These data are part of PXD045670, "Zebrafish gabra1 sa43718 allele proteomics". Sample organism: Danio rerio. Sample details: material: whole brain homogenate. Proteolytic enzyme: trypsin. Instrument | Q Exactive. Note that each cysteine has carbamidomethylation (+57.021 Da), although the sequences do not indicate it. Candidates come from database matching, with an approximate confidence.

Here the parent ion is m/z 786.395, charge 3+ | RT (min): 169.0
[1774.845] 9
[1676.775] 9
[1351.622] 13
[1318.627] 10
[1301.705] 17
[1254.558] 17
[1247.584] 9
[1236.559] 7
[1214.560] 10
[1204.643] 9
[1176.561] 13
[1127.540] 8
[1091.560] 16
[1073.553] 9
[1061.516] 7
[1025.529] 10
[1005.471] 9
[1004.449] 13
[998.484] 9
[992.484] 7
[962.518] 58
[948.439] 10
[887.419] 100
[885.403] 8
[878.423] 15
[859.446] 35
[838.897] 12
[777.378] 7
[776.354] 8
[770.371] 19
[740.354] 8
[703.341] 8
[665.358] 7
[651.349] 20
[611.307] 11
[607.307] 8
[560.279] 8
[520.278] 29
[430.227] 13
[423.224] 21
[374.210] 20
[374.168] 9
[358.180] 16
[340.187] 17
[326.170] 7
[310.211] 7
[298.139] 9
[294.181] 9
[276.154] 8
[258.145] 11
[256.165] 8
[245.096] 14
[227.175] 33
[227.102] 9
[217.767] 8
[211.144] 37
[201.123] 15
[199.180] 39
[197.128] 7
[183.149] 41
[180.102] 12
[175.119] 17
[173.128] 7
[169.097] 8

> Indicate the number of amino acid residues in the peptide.
The peptide is 20 residues long.

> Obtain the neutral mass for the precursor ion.
In daltons, 2356.163, from (m/z − 1.00728) × 3.

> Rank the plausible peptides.
IIM(+15.99)PLPPIDHSEIDYSPFEK - 99%

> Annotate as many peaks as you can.
199.180 a2 | 227.175 b2 | 258.145 y2-H2O | 276.154 y2 | 310.211 b3-CH4SO | 326.170 internal PID | 358.180 internal IM(+15.99)P | 374.168 internal PFE | 374.210 b3 | 423.224 y3 | 520.278 y4 | 560.279 internal PPIDH | 607.307 y5 | 770.371 y6 | 838.897 y14 2+ | 878.423 y15-H2O 2+ | 885.403 y7 | 887.419 y15 2+ | 992.484 y17 2+ | 998.484 y8 | 1127.540 y9 | 1214.560 y10 | 1351.622 y11 | 1676.775 y14

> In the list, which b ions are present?
b2 and b3.

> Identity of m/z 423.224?
m/z 423.224 = y3; the last 3 residues (FEK), charge 1+.

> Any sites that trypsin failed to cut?
None.